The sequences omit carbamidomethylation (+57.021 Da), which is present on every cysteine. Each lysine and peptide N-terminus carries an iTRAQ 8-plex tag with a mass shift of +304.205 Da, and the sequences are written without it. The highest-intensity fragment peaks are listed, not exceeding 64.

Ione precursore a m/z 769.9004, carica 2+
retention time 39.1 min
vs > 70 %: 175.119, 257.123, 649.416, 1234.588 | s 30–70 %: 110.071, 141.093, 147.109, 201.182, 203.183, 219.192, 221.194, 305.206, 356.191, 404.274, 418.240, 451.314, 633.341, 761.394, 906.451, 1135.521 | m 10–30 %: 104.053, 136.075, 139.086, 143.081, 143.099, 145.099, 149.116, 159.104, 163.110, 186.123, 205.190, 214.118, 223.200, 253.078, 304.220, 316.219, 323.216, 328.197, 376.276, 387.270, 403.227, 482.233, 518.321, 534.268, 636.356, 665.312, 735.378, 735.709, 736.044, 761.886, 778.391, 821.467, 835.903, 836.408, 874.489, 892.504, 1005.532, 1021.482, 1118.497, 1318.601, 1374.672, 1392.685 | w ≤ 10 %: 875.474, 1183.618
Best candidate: VNDQLMMVER - 99%
Elemental formula: C57[13C]7H111N18[15N]O20S2
Monoisotopic mass: 1537.7899 Da
Error: -2.4 ppm
Bond coverage: 8 of 9
Residues whose order the peaks leave open: V8-E9
Fragment ions: 104.053: imm. M, 175.119: y1+, 403.227: y3+, 404.274: b1+, 518.321: b2+, 534.268: y4+, 633.341: b3+, 665.312: y5+, 761.394: precursor-NH3++, 778.391: y6+, 874.489: b5+, 906.451: y7+, 1005.532: b6+, 1021.482: y8+, 1118.497: y9-NH3+, 1135.521: y9+

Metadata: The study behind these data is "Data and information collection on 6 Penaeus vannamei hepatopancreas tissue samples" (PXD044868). Taxon: Penaeus vannamei. Sample conditions: material: hepatopancreas; treatment: white spot syndrome virus infection; time: 12 h post infection. Digested with trypsin. Run on Q Exactive HF.